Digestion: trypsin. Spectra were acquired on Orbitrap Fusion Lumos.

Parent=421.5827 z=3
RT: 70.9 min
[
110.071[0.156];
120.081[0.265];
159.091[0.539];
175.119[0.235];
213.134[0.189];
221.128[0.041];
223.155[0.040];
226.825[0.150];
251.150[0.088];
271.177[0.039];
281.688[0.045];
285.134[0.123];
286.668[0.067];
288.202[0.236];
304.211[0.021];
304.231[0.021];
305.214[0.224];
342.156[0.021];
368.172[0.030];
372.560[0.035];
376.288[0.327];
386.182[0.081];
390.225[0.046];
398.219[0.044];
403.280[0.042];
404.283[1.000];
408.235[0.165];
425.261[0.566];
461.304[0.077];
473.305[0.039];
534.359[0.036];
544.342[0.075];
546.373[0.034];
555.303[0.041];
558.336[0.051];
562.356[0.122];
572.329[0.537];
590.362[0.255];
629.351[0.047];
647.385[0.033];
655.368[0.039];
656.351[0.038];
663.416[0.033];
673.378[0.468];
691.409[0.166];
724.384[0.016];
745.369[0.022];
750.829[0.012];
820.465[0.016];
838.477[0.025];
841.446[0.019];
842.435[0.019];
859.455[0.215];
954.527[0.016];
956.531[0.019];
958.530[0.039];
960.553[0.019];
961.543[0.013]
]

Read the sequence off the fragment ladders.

Precursor m/z 421.5827, charge 3+, neutral mass 1261.726 Da.

We read the y series from the C-terminus, starting from water plus a proton (19.018):
y1 175.119: +156.101 = R
y2 288.202: +113.083 = L/I
y3 425.261: +137.059 = H
y4 572.329: +147.068 = F
y5 673.378: +101.049 = T
y6 859.455: +186.077 = W
Remainder from the last y ion to MH+: 403.28 = V with the terminal +304.21

From the N-terminus, the b series, with one proton (1.007) as its origin:
b1 404.283: +403.276 = V with the terminal +304.21
b2 590.362: +186.079 = W
b3 691.409: +101.047 = T
b4 838.477: +147.068 = F
Gap from the last b ion to MH+ - H2O: 406.25 = an unresolved gap

The match is the peptide (+304.21)-VWTFHLR. Its calculated mass is 1261.726 Da. The mass differences alone cannot distinguish L from I.

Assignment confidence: 0.99
Peak labels: {"y1 +R": 175.119, "y2 +L": 288.202, "y3 +H": 425.261, "y3++": 213.134, "y4 +F": 572.329, "y4++": 286.668, "y5 +T": 673.378, "y6 +W": 859.455, "b1 +(+304.21)-V": 404.283, "b2 +W": 590.362, "b3 +T": 691.409, "b4 +F": 838.477, "y2-NH3": 271.177, "y3-NH3": 408.235, "y4-NH3": 555.303, "y5-H2O": 655.368, "y5-NH3": 656.351, "y6-H2O": 841.446, "y6-NH3": 842.435, "b4-H2O": 820.465, "a1": 376.288, "a3": 663.416, "HL-CO internal": 223.155, "HL internal": 251.150, "FH internal": 285.134, "TFH-H2O internal": 368.172, "TFH internal": 386.182, "FHL internal": 398.219, "imm H": 110.071, "imm F": 120.081, "imm W": 159.091, "whole tag": 305.214}